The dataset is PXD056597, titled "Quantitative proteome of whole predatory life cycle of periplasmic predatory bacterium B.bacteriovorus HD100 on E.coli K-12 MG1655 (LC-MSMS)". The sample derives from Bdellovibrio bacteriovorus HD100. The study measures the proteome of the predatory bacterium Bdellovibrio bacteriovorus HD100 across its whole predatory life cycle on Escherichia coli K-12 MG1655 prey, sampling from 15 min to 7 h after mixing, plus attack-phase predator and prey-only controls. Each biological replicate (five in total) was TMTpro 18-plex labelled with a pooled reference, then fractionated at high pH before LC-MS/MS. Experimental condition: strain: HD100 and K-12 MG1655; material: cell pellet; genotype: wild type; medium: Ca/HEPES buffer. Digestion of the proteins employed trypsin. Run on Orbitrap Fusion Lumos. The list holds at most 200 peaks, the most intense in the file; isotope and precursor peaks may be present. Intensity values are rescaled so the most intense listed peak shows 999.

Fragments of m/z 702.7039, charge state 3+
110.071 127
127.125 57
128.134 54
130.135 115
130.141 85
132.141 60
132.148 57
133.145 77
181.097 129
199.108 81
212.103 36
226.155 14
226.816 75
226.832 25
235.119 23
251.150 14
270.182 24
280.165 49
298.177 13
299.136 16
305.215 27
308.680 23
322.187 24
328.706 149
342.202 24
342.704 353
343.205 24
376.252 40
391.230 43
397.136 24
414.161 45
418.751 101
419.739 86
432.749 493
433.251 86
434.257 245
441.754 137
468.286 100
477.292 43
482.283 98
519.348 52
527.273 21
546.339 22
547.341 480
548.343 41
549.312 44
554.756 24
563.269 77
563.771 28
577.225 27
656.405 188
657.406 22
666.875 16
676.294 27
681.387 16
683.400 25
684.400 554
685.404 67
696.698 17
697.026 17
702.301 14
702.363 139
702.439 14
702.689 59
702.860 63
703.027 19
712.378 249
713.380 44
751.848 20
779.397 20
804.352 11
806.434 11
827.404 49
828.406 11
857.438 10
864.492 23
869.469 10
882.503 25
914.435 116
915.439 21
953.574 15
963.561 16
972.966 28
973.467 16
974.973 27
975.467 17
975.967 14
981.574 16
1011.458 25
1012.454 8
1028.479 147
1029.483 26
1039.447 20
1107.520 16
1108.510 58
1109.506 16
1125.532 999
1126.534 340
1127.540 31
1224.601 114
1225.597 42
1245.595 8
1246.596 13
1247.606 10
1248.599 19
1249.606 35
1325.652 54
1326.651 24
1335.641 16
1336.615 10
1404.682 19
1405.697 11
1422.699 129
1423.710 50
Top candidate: [TMTpro]-ELHPTVPNSDYVQFR, almost certain
Calculated monoisotopic mass: 2105.0866 Da
Precursor mass error: +1.5 ppm
Cleavages seen: 12 of 14
Protein match: Competence protein ComL (comL, Q6MRG1)
Species: Bdellovibrio bacteriovorus
Residues the ladder does not order: V12-Q13, F14-R15
Assigned peaks:
  110.071 immonium H
  127.125 reporter ion
  128.134 reporter ion
  130.135 reporter ion
  130.141 reporter ion
  132.141 reporter ion
  132.148 reporter ion
  133.145 reporter ion
  181.097 int. PT-H2O
  199.108 int. PT
  212.103 int. PN
  235.119 int. HP
  251.150 int. LH
  280.165 int. PTV-H2O
  298.177 int. PTV
  299.136 int. PNS
  305.215 cleaved tag
  322.187 y2
  342.704 b3 2+
  343.205 b3 2+ isotope
  391.230 b4 2+
  414.161 int. PNSD
  432.749 b5-H2O 2+
  433.251 b5-H2O 2+ isotope
  434.257 b1
  441.754 b5 2+
  482.283 b6-H2O 2+
  519.348 a2
  547.341 b2
  548.343 b2 isotope
  549.312 y4
  554.756 y9-NH3 2+
  563.269 y9 2+
  563.771 y9 2+ isotope
  577.225 int. PNSDY
  656.405 a3
  657.406 a3 isotope
  676.294 int. PNSDYV
  684.400 b3
  685.404 b3 isotope
  696.698 parent-H2O 3+
  697.026 parent-H2O 3+ isotope
  712.378 y5
  713.380 y5 isotope
  779.397 b11 2+
  827.404 y6
  828.406 y6 isotope
  864.492 b5-H2O
  882.503 b5
  914.435 y7
  915.439 y7 isotope
  953.574 a6
  963.561 b6-H2O
  981.574 b6
  1011.458 y8-NH3
  1012.454 y8-NH3 isotope
  1028.479 y8
  1029.483 y8 isotope
  1107.520 y9-H2O
  1108.510 y9-NH3
  1109.506 y9-NH3 isotope
  1125.532 y9
  1126.534 y9 isotope
  1127.540 y9 2nd isotope
  1224.601 y10
  1225.597 y10 isotope
  1325.652 y11
  1326.651 y11 isotope
  1404.682 y12-H2O
  1405.697 y12-H2O isotope
  1422.699 y12
  1423.710 y12 isotope